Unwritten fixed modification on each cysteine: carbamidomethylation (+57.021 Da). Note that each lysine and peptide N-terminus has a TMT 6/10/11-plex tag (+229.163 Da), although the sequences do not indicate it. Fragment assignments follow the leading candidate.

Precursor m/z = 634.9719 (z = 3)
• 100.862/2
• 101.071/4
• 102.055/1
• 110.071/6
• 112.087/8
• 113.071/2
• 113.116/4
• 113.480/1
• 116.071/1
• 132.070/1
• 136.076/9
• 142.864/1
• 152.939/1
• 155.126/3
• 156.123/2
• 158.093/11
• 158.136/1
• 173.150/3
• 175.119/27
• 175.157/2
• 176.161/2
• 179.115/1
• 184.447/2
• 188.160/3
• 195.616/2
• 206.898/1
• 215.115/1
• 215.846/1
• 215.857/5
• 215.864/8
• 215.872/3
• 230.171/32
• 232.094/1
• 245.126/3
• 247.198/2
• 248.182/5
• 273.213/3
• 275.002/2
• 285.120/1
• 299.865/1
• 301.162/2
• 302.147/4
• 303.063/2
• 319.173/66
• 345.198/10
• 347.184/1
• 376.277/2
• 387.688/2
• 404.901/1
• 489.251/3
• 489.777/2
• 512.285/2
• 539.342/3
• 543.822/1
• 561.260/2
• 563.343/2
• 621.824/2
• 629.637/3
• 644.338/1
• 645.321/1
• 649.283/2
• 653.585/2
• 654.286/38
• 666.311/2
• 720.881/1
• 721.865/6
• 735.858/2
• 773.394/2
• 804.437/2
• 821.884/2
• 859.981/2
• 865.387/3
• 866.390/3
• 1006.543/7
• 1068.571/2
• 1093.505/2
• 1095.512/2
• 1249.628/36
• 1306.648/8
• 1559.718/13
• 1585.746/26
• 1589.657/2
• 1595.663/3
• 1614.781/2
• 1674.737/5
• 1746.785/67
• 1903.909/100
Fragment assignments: y3 (319.173), y6 (654.286), b7 (1249.628), cleaved tag (230.171), y1 (175.119), y1-NH3 (158.093), b1 (345.198), imm. Y (136.076), b8 (1306.648), imm. R-NH3 (112.087), b5 (1006.543), imm. Q (101.071), y3-NH3 (302.147), y2-NH3 (245.126), b3 (489.251), y3-H2O (301.162), b4 (649.283), b8-NH3++ (645.321)
Peptide: DGSCKQDGYDGSR 0.99
Formula: C71[13C]8H125N21[15N]2O29S | Mass error: -0.2 ppm | Bonds covered: 8 of 12 | Protein's organism: Homo sapiens | Residues whose order the peaks leave open: G2-S3, Q6-D7, Y9-D10, G11-S12

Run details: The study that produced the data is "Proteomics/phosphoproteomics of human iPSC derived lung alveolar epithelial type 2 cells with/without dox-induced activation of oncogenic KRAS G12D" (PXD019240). Sampled organism(s): Homo sapiens. Recorded for this sample: strain: iPSC line with NKX2-1 GFP and SFTPC tdTomato reporters; material: iPSC-derived alveolar epithelial type 2 cells; genotype: doxycycline-inducible KRAS G12D in AAVS1; extract: whole proteome; tmt mix: doxycycline vs vehicle. Proteins were digested with trypsin. The mass spectrometer was Q Exactive HF-X. The peak lists were processed by MaxQuant, which moves fragments of known charge to their 1+ m/z.